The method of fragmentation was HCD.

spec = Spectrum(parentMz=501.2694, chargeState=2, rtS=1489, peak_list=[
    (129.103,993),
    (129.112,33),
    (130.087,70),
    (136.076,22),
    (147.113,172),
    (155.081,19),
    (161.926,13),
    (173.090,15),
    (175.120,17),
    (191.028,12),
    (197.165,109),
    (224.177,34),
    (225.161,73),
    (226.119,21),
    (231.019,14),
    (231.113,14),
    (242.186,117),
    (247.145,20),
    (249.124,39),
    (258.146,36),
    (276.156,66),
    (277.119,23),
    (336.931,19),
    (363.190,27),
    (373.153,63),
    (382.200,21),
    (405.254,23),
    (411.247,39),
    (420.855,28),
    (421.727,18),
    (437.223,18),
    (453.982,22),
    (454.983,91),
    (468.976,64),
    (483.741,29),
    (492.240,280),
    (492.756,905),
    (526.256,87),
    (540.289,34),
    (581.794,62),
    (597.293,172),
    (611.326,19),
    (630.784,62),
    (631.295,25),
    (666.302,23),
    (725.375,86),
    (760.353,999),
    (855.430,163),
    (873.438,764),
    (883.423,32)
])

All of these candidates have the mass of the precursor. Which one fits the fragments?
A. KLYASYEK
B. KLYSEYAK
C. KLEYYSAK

Answer: A
Matches among the b and y ions: 10 for A, 8 for B and 6 for C.

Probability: 0.99
Peak labels: 760.35 = y(6); 129.10 = y(1)-H2O; 492.76 = parent-NH3++; 873.44 = y(7); 597.29 = y(5); 147.11 = y(1); 855.43 = b(7); 242.19 = b(2); 526.26 = y(4); 225.16 = b(2)-NH3; 130.09 = y(1)-NH3; 276.16 = y(2); 258.15 = y(2)-H2O; 224.18 = b(2)-H2O; 405.25 = b(3); 136.08 = Imm-Y; 437.22 = y(7)++